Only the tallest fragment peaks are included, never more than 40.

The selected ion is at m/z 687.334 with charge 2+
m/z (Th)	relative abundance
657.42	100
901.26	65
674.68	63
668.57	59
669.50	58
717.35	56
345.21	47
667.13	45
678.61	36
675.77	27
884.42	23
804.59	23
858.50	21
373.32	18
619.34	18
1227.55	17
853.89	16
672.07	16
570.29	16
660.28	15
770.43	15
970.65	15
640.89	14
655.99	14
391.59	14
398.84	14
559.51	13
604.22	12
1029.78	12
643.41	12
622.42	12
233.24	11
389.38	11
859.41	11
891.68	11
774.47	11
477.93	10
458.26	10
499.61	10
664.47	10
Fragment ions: y3 +VVK 345.21 | y6 +PSQ 657.42 | y7 +M(+15.99) 804.59 | b5 570.29 | b6 +M(+15.99) 717.35 | b8 +PS 901.26 | b11 +QVV 1227.55 | b8-NH3 884.42 | parent-H2O++ 678.61
Possible identities:
- (-17.03)-QEESLM(+15.99)PSQVVK: high
Mods: cyclisation to pyroglutamate on the N-terminus and oxidation on M6 | Chemical formula: C58H96N14O22S | Calculated mass: 1372.6544 Da | Bonds covered: 5 of 11 | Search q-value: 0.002 | From protein: EH domain-containing protein 1 (EHD1, Q9H4M9) | Observed mass: 1372.653 Da | Residues the ladder does not order: Q1-L5, P7-S8

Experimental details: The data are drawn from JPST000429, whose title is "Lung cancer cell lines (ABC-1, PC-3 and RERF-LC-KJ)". Sample: Homo sapiens. The peptides result from digestion with trypsin. MS/MS on LTQ Orbitrap, fragmentation by CID. Fragment masses are of low resolution, good to about 0.5 m/z.